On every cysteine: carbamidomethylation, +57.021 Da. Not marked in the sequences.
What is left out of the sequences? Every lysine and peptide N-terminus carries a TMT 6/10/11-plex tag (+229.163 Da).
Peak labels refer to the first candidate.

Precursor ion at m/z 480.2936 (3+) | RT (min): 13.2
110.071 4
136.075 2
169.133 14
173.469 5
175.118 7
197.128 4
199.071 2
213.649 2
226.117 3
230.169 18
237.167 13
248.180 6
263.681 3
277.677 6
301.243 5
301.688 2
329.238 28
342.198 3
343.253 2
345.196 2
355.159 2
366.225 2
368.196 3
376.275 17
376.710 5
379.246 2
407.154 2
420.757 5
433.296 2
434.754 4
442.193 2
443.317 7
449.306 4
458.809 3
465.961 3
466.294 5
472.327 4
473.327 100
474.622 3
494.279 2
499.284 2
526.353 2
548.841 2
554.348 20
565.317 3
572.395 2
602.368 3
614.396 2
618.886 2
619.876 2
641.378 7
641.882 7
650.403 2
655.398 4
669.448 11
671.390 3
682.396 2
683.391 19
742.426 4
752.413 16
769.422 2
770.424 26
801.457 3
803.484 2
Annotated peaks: 376.28 [y1]; 473.33 [y2]; 237.17 [y2^2]; 572.40 [y3]; 669.45 [y4]; 329.24 [b1]; 554.35 [b3]; 683.39 [b4]; 770.42 [b5]; 434.75 [y6-NH3^2]; 752.41 [b5-H2O]; 301.24 [a1]; 526.35 [a3]; 655.40 [a4]; 742.43 [a5]; 474.62 [prec-NH3^3]; 169.13 [internal PV-CO]; 197.13 [internal PV]; 226.12 [internal PQ]; 355.16 [internal PQE]; 442.19 [internal PQES]; 230.17 [intact tag]
Peptide: VPQESPVPK (prob. 99%)
Chemical formula: C60[13C]8H113N13[15N]2O18
Share of listed intensity explained: 70%
Bond coverage: 7 of 8
Protein: Uncharacterized protein (CTHT_0045800, G0S9G5)
Neutral mass: 1437.859 Da
Stretches of unproven order: P2-Q3

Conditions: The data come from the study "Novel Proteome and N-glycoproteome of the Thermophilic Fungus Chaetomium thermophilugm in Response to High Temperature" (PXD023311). The sample was obtained from Thermochaetoides thermophila. Sample details: strain: CGMCC 3.17990; material: mycelium; medium: CCM medium; time: 3 days growth; temperature: 30, 50 and 55 °C mixed in one TMT set; fraction: 18. Cleaved with trypsin. How were the spectra acquired? On Q Exactive Plus, using HCD.